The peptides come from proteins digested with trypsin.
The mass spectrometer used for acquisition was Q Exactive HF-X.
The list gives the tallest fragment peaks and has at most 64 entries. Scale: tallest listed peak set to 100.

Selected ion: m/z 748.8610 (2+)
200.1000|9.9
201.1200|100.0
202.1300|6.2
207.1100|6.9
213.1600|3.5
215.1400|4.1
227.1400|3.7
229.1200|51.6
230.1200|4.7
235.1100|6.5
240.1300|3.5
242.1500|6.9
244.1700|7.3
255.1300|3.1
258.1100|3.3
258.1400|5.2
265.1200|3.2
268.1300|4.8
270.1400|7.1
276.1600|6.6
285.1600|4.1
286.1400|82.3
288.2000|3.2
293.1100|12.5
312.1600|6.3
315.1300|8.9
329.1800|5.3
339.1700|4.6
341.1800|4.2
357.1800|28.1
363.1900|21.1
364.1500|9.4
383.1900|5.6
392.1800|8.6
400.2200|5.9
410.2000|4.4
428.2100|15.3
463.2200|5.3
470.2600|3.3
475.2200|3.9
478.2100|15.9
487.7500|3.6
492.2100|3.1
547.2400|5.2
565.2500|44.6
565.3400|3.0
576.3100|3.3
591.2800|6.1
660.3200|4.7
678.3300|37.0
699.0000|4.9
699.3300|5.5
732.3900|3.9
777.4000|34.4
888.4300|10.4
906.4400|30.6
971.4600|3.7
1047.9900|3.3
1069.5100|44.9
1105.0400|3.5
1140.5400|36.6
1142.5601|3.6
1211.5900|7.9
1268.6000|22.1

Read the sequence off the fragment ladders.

The precursor at m/z 748.8610, charge 2+, has a neutral mass of 1495.707 Da.

The y-ion series, read from the C-terminus, with a start of 19.018 (water plus a proton):
y2 276.1600: +257.1422 = a gap that may be E + K, or R + T (this step gives no order)
y3 363.1900: +87.0300 = S
y4 478.2100: +115.0200 = D
y5 565.2500: +87.0400 = S
y6 678.3300: +113.0800 = L/I
y7 777.4000: +99.0700 = V
y8 906.4400: +129.0400 = E
y9 1069.5100: +163.0700 = Y
y10 1140.5400: +71.0300 = A
y11 1211.5900: +71.0500 = A
y12 1268.6000: +57.0100 = G
From the last y ion up to MH+: 228.11 = a gap that may be D + L/I, or E + V (this step gives no order)

For the b series, read from the N-terminus and start from a proton (1.007):
b2 229.1200: +228.1127 = a gap that may be D + L/I, or E + V, or M + P (this step gives no order)
b3 286.1400: +57.0200 = G
b4 357.1800: +71.0400 = A
b5 428.2100: +71.0300 = A
b6 591.2800: +163.0700 = Y

The steps fix [gap 228.1127]GAAYEVLSDS[gap 257.1422], where a mass stands for residues that they leave open. Any L could be I.

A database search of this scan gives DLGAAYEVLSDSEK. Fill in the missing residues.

DL accounts for the 228.1127 gap (calc. 228.111).
EK accounts for the 257.1422 gap (calc. 257.138).
Whole peptide: calculated 1495.704 Da, measured 1495.707.

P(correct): 99%
Identified fragments:
201.1200,a2+
286.1400,b3+
229.1200,b2+
1069.5100,y9+
565.2500,y5+
678.3300,y6+
1140.5400,y10+
777.4000,y7+
906.4400,y8+
357.1800,b4+
1268.6000,y12+
363.1900,y3+
478.2100,y4+
428.2100,b5+
888.4300,y8-H2O+
364.1500,AYE internal
392.1800,YEV internal
1211.5900,y11+
242.1500,LGA internal
276.1600,y2+
235.1100,AY internal
591.2800,b6+
400.2200,a5+
329.1800,a4+
463.2200,AYEV internal
258.1400,a3+
547.2400,y5-H2O+
268.1300,b3-H2O+
660.3200,y6-H2O+
339.1700,b4-H2O+
410.2000,b5-H2O+
213.1600,VL internal